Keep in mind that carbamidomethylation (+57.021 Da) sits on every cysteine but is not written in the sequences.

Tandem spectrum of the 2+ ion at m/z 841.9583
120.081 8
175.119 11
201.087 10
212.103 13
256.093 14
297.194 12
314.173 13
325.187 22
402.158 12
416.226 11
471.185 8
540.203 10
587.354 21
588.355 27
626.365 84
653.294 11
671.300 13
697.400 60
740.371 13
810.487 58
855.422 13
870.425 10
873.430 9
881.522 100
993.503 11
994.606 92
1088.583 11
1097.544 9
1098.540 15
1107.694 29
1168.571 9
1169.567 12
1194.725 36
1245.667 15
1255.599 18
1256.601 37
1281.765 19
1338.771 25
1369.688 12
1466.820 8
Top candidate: DTGAGSSLLALAPLGPSR 99%
Modified residues: none; Calculated mass: 1681.8999 Da; Precursor mass error: +1.3 ppm; Intensity explained: 65%; Bonds covered: 12 of 17; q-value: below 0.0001
What each peak is:
ion	m/z
y1	175.119
y4	416.226
y6	626.365
y7	697.400
y8	810.487
y9	881.522
y10	994.606
y11	1107.694
y12	1194.725
y13	1281.765
y14	1338.771
y16	1466.820
b5	402.158
b10	873.430
b3-18	256.093
b6-18	471.185
b8-18	671.300
b10-18	855.422

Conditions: Source organism: Toxoplasma gondii ME49. The study asks how formin 1 (FRM1) in Toxoplasma gondii is positioned at the parasite apex and regulated during the switch from intracellular replication to motility. Proteins bound to beads, likely co-purifying with FRM1, were identified by mass spectrometry; this revealed a complex with a protein methyltransferase. Conditions of this sample: strain: ME49; extract: in-gel tryptic digest. The peptides come from proteins digested with trypsin. Note that the instrument was Orbitrap Eclipse.